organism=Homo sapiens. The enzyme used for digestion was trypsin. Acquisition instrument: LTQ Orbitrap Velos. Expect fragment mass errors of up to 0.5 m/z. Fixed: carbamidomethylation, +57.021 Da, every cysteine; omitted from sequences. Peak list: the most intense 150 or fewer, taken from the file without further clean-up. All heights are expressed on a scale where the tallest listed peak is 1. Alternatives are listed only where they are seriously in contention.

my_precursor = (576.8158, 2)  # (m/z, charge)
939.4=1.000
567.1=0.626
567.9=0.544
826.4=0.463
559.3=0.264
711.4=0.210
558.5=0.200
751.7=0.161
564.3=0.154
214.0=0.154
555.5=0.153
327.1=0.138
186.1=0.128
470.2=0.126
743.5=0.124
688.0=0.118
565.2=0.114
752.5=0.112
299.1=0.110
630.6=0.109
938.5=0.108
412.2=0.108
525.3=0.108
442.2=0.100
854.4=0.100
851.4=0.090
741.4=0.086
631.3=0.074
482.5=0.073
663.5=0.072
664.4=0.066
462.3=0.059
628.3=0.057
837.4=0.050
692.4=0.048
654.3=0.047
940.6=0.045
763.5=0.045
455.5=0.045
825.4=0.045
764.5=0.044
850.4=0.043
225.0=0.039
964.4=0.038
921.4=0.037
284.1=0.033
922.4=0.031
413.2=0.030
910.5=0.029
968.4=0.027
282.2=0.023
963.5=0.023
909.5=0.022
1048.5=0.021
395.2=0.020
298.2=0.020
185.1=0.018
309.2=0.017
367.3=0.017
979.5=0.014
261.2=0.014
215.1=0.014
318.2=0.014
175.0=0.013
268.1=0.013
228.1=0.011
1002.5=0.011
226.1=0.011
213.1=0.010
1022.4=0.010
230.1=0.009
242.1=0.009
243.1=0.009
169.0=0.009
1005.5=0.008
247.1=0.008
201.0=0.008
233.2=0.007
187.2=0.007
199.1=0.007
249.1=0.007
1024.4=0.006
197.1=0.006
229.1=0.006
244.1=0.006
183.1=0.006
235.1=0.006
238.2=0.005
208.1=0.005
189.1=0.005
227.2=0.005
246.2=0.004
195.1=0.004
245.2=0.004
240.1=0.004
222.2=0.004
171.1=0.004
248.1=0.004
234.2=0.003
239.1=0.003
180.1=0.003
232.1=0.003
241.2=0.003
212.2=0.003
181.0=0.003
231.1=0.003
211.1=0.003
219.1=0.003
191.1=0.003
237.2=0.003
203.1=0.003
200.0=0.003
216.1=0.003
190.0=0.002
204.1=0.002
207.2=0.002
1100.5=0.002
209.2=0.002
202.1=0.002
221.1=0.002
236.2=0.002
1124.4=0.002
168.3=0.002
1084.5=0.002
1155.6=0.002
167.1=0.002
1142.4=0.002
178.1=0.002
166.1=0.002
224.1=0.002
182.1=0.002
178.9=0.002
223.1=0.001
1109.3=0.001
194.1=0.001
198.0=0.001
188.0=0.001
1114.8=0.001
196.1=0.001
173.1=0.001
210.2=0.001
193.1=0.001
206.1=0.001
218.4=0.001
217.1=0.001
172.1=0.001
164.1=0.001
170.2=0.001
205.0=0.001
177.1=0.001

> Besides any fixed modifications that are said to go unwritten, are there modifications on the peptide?
Affirmative: a heavy SILAC label on R10.

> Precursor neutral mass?
In daltons, 1151.617, from (m/z − 1.00728) × 2.

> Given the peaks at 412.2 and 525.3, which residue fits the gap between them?
A gap of 113.1 fits leucine or isoleucine (L/I), residue mass 113.1.

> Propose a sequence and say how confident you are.
NVLDGELLNR[+10.0083]
Match confidence: firm, 99%

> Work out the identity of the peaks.
939.4 [y8+] | 826.4 [y7+] | 711.4 [y6+] | 214.0 [b2+] | 327.1 [b3+] | 186.1 [a2+] | 470.2 [y8++] | 299.1 [y2+ or a3+] | 412.2 [y3+] | 525.3 [y4+] | 442.2 [b4+] | 854.4 [b8+] | 741.4 [b7+] | 628.3 [b6+] | 837.4 [b8-NH3+] | 654.3 [y5+] | 921.4 [y8-H2O+] | 413.2 [y3+ M+1] | 968.4 [b9+] | 282.2 [y2-NH3+] | 395.2 [y3-NH3+]

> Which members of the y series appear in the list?
y3, y4, y5, y6, y7 and y8.

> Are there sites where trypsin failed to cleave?
Zero.

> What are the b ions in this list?
b2, b3, b4, b6, b7, b8 and b9.

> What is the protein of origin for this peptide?
Cleavage and polyadenylation specificity factor subunit 1 (CPSF1, Q10570), residues 1397 to 1406.